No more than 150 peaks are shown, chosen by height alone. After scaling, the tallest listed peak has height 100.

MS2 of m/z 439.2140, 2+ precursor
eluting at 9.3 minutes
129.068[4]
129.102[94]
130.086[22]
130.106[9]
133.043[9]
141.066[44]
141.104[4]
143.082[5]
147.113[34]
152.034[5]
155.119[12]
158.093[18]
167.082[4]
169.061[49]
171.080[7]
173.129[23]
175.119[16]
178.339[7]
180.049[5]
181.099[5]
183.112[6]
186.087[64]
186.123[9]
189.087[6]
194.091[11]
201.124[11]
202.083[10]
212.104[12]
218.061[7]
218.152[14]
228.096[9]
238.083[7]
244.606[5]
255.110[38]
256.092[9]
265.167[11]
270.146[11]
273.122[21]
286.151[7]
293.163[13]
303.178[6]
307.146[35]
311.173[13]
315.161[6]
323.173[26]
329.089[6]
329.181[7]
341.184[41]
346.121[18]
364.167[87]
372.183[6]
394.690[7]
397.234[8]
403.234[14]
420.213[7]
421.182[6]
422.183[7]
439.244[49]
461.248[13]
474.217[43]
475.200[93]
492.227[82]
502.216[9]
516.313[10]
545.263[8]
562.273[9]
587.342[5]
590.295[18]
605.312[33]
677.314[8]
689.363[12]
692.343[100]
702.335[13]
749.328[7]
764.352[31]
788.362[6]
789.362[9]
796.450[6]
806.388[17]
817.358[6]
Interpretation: ANSIQGC[Carbamidomethyl]K
Confidence in the match: 99%
Modifications: carbamidomethylation on C7
Error: +1.2 ppm
Share of listed intensity explained: 61%
From protein: Coiled-coil domain-containing protein 25 (Ccdc25, Q78PG9)
Location: 77-84
Neutral mass: 876.413 Da
Residues whose order the peaks leave open: none
Peak annotations:
- 129.102: y1-H2O
- 130.086: y1-NH3
- 130.106: y1-H2O isotope
- 133.043: Imm-C(cam)
- 147.113: y1
- 158.093: a2
- 169.061: b2-NH3
- 173.129: internal SI-CO
- 183.112: internal SI-H2O
- 186.087: b2
- 201.124: internal SI
- 202.083: internal NS
- 218.061: internal GC[Carbamidomethyl]
- 255.110: b3-H2O
- 256.092: b3-NH3
- 273.122: b3
- 307.146: y2
- 346.121: internal QGC[Carbamidomethyl]
- 364.167: y3
- 394.690: y7-H2O++
- 474.217: y4-H2O
- 475.200: y4-NH3
- 492.227: y4
- 605.312: y5
- 692.343: y6
- 789.362: y7-NH3
- 806.388: y7

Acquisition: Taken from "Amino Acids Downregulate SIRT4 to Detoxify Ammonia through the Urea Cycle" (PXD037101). organism=Mus musculus. Sample details: material: liver; extract: carbamyl-lysine peptide immunoenrichment. Digestion: trypsin. Acquired on Orbitrap Fusion Lumos with HCD.